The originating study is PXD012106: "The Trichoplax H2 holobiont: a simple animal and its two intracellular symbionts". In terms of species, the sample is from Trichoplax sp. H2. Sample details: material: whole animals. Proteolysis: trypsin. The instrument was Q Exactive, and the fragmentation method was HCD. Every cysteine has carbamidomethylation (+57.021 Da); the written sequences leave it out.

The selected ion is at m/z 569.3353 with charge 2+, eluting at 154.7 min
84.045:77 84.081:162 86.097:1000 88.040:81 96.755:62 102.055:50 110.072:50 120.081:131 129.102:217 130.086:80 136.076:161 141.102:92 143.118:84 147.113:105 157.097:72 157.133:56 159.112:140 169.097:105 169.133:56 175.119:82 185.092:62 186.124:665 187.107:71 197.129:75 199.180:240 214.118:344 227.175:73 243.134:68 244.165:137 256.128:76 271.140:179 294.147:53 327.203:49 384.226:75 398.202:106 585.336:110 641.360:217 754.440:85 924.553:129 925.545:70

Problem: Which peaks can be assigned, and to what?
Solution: K-NH3 immonium 84.081; L/I immonium 86.097; y1-H2O 129.102; y1-NH3 130.086; y1 147.113; int(VG) 157.097; int(VP-CO) 169.133; int(PS) 185.092; a2 186.124; int(VP) 197.129; int(II-CO) 199.180; b2 214.118; int(II) 227.175; y2 244.165; b3 271.140; b4 384.226; int(PSNV) 398.202; y6 641.360; y7 754.440; y9 924.553

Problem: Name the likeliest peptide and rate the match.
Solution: {"NVGIIPSNVPK": 0.99}

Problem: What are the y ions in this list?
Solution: y1, y2, y6, y7 and y9.

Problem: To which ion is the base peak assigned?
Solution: m/z 86.097, ion L/I immonium, the immonium ion of leucine or isoleucine.